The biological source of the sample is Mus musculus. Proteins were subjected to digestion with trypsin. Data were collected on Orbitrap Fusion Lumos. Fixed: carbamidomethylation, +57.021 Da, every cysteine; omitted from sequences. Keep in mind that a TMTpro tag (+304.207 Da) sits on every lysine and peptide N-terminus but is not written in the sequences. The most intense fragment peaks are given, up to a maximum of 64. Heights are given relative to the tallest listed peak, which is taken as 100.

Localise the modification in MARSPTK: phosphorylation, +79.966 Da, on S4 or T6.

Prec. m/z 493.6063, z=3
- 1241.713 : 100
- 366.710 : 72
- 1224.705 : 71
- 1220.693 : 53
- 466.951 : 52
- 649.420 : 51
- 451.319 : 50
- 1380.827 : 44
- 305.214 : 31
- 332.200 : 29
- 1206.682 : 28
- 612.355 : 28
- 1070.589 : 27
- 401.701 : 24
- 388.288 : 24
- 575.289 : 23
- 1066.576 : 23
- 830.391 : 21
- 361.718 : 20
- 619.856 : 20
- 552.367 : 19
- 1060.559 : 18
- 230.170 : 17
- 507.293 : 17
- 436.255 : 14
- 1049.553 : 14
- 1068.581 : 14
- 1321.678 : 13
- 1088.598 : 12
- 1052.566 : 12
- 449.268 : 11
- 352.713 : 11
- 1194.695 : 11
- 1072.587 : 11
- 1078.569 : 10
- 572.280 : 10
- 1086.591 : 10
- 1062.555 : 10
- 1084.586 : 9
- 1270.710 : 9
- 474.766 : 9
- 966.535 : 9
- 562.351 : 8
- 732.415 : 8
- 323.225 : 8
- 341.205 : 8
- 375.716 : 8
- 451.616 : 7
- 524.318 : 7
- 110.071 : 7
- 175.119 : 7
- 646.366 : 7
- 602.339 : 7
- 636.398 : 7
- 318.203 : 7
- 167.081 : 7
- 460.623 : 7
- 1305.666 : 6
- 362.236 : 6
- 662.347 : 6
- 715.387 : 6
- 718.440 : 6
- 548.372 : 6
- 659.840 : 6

It sits on S4: MARS[Phospho]PTK. The evidence from y2 at 552.367, y3 at 649.420 and b4 at 830.391 fits S4 and not T6.

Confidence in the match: secure, 99%
Explained peaks:
305.214,cleaved tag
332.200,b3++
366.710,b4-H3PO4++
436.255,b1
451.319,y1
507.293,b2
552.367,y2
646.366,b3-NH3
649.420,y3
718.440,y4-H3PO4
732.415,b4-H3PO4
830.391,b4